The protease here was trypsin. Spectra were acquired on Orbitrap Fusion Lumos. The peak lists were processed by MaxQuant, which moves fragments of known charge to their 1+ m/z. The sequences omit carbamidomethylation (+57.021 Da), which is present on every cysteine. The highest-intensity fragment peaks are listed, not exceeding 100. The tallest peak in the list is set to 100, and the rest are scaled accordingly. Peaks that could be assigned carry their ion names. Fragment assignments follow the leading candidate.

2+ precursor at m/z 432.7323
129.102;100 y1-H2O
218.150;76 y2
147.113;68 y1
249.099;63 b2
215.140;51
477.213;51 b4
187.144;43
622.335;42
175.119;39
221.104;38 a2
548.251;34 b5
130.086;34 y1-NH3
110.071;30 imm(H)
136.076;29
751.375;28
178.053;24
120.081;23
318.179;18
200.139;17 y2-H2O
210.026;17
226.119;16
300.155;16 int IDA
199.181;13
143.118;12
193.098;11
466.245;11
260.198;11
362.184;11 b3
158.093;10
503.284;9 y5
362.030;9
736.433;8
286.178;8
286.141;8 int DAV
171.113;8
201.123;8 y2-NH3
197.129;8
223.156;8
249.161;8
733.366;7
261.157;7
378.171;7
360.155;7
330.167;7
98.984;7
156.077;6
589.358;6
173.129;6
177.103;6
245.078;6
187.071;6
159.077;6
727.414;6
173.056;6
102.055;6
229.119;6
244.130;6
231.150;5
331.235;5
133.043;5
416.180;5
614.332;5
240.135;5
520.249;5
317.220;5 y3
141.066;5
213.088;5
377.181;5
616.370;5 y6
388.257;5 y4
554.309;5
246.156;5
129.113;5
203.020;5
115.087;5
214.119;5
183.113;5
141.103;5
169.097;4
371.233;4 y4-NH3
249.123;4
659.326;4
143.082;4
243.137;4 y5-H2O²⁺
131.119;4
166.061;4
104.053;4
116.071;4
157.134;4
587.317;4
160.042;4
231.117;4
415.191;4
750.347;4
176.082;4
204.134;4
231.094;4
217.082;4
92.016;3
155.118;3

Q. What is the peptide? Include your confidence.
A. [-17.0265]-QHIDAVAK
Estimated probability: 0.99
Could also be: none close

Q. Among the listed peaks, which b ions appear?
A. b2, b3, b4 and b5.

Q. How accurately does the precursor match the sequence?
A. The deviation from the calculated m/z of 432.7323 is -0.1 ppm.